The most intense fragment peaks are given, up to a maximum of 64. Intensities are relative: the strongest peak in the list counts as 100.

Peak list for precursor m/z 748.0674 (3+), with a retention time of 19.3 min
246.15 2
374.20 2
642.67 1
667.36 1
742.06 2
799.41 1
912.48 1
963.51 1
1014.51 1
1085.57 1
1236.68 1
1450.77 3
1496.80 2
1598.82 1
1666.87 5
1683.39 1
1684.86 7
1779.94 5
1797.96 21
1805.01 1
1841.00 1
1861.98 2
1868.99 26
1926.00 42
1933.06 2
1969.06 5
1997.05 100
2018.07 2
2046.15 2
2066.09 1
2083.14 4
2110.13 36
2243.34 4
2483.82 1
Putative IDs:
1. LSRM[+15.9949]TPPLPARVDFSLAGALN [high, 99%]
Modified residues: oxidation on M4
Theoretical neutral mass: 2241.1940 Da
Intensity explained: 92%
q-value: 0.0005
Protein's organism: Rattus norvegicus
Order not shown by the fragments: L1-P7, P9-R11, V12-D13, F14-S15
Explained peaks: 246.15 = y2, 374.20 = y4, 742.06 = prec-H2O+++, 799.41 = b7, 912.48 = b8, 963.51 = b18++, 1236.68 = b11, 1450.77 = b13, 1666.87 = b15-H2O, 1684.86 = b15, 1779.94 = b16-H2O, 1797.96 = b16, 1805.01 = b17-CH4SO, 1841.00 = a17, 1868.99 = b17, 1926.00 = b18, 1933.06 = b19-CH4SO, 1969.06 = a19, 1997.05 = b19, 2046.15 = b20-CH4SO, 2110.13 = b20

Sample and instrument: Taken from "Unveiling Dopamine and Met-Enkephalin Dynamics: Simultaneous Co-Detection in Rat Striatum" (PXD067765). Species: Rattus norvegicus. Sample conditions: material: striatal slice releasate; extract: C18 microbead capture. Which protease was used? None; the peptides were measured undigested. Instrument for these spectra: timsTOF Pro 2.